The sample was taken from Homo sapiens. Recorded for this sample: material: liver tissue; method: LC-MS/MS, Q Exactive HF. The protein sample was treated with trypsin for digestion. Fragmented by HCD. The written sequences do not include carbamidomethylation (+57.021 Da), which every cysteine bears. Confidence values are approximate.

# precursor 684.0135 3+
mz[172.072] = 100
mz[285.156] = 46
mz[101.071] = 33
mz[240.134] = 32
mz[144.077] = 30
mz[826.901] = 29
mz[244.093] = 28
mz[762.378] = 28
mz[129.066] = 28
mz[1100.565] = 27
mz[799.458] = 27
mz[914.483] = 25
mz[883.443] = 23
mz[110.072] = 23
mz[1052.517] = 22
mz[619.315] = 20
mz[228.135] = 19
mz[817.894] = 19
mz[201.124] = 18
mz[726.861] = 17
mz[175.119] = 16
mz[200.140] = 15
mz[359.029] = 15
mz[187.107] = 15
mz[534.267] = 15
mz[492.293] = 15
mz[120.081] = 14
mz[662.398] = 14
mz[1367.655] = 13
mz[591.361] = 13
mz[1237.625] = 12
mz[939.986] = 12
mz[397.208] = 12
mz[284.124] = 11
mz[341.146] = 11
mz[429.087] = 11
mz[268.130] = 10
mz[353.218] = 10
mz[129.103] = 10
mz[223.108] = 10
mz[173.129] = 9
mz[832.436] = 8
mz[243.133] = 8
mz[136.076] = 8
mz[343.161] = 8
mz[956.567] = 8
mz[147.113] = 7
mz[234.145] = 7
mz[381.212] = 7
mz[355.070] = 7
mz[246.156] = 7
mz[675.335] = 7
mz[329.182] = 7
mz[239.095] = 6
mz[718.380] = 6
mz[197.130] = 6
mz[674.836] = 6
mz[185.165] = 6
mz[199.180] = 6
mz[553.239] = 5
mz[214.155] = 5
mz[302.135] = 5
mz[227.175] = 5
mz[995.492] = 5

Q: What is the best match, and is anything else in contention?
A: [+43.0058]-QLLEASQHWDHAVFVAR
ID confidence: 99%

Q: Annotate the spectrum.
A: 172.072 b1, 285.156 b2, 101.071 immonium Q, 144.077 a1, 826.901 y14^2, 762.378 y13^2, 1100.565 y9, 799.458 y7, 914.483 y8, 883.443 y15^2, 110.072 immonium H, 619.315 y10^2, 817.894 y14-H2O^2, 726.861 y12^2, 175.119 y1, 492.293 y4, 120.081 immonium F, 662.398 y6, 591.361 y5, 1237.625 y10, 939.986 y16^2, 268.130 b2-NH3, 243.133 internal-LE, 381.212 b3-NH3, 246.156 y2, 675.335 y11-NH3^2 13C, 674.836 y11-NH3^2, 199.180 internal-LL-CO, 227.175 internal-LL

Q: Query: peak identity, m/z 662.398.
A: The signal at m/z 662.398 corresponds to y6, namely the last 6 residues (AVFVAR), charge 1+.

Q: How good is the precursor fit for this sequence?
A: A theoretical m/z of 684.0133 puts the error at +0.3 ppm.

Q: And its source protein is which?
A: Aspartate dehydrogenase domain-containing protein (ASPDH, A6ND91), residues 109 to 125.